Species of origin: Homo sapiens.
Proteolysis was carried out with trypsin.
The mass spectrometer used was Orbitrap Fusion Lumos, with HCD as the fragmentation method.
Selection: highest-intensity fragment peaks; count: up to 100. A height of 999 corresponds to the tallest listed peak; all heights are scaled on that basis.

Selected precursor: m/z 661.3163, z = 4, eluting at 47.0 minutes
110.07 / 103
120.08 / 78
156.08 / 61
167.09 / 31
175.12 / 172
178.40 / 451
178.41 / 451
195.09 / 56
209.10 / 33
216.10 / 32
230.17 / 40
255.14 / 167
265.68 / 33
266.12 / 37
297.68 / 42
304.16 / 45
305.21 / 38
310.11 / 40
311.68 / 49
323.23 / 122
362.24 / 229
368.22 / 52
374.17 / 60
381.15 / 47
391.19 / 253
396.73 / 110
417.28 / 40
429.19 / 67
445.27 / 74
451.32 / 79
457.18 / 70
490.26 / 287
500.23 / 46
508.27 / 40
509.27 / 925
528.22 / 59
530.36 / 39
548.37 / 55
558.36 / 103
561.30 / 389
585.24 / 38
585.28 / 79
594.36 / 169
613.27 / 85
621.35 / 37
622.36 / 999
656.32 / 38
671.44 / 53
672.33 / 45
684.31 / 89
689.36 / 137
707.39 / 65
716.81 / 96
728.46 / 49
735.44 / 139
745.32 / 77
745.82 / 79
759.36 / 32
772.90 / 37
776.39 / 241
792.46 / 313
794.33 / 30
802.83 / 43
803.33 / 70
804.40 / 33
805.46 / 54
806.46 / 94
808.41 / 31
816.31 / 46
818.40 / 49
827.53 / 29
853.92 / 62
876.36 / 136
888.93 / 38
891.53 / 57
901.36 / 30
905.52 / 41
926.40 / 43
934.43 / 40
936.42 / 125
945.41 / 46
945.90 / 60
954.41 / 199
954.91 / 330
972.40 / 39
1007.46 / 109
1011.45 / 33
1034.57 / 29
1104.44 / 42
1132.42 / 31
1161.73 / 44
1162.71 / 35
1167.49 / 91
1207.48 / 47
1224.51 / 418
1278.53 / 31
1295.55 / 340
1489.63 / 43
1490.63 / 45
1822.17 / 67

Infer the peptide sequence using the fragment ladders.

In neutral form, the 4+ precursor at m/z 661.3163 has a mass of 2641.236 Da.

Here is the y series, read from the C-terminus and starting from water plus a proton (19.018):
y1 175.12: +156.10 = R
y2 304.16: +129.04 = E
y3 391.19: +87.03 = S
y4 490.26: +99.07 = V
y5 561.30: +71.04 = A
y6 689.36: +128.06 = Q
y7 776.39: +87.03 = S
y8 936.42: +160.03 = C(+57.02)
y9 1007.46: +71.04 = A
y10 1167.49: +160.03 = C(+57.02)
y11 1224.51: +57.02 = G
y12 1295.55: +71.04 = A
y14 1489.63: +194.08 = a mass that would fit G + H
The last y ion falls 1152.61 short of MH+, which corresponds to an unread stretch

For the b series, read from the N-terminus and start from a proton (1.007):
b1 362.24: +361.23 = G with the terminal +304.21
b2 509.27: +147.03 = M(+15.99)
b3 622.36: +113.09 = L/I
b4 735.44: +113.08 = L/I
b5 792.46: +57.02 = G
b6 891.53: +99.07 = V

Joining the ladders at b 891.53 and y 1489.63: 262.09 = a mass that would fit D + F, or M + M

Putting the steps together: (tmtpro)-GM(ox)LLGV<gap 262.09><gap 194.08>AGC(cam)AC(cam)SQAVSER. This is not a full sequence. L = Leu or Ile.

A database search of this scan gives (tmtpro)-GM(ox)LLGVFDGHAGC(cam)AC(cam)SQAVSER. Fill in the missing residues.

Gap 262.09 -> FD (262.095)
Gap 194.08 -> GH (194.080)
Peptide mass: 2641.237 Da (calculated).

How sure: very high, 99%
Fragment matches:
- imm(H), 110.07
- imm(F), 120.08
- GH-CO internal, 167.09
- y1, 175.12
- GH internal, 195.09
- HA internal, 209.10
- SQ internal, 216.10
- GHA internal, 266.12
- y2, 304.16
- whole tag, 305.21
- DGH internal, 310.11
- b1, 362.24
- y3-NH3, 374.17
- DGHA internal, 381.15
- y3, 391.19
- b2-CH4SO, 445.27
- FDGH internal, 457.18
- y4, 490.26
- b2, 509.27
- b3-CH4SO, 558.36
- y5, 561.30
- a3, 594.36
- b3, 622.36
- b4-CH4SO, 671.44
- y6-NH3, 672.33
- y6, 689.36
- y13 2+, 716.81
- b5-CH4SO, 728.46
- b4, 735.44
- y14 2+, 745.32
- y14 2+ iso1, 745.82
- y7-NH3, 759.36
- y7, 776.39
- b5, 792.46
- y15 2+, 802.83
- y15 2+ iso1, 803.33
- b13 2+, 818.40
- b6-CH4SO, 827.53
- b14 2+, 853.92
- y16 2+, 876.36
- b6, 891.53
- y8, 936.42
- y18-H2O 2+, 945.41
- y18-NH3 2+, 945.90
- y18 2+, 954.41
- y18 2+ iso1, 954.91
- y9, 1007.46
- y10, 1167.49
- y11-NH3, 1207.48
- y11, 1224.51
- y12-NH3, 1278.53
- y12, 1295.55
- y14, 1489.63
- y14 iso1, 1490.63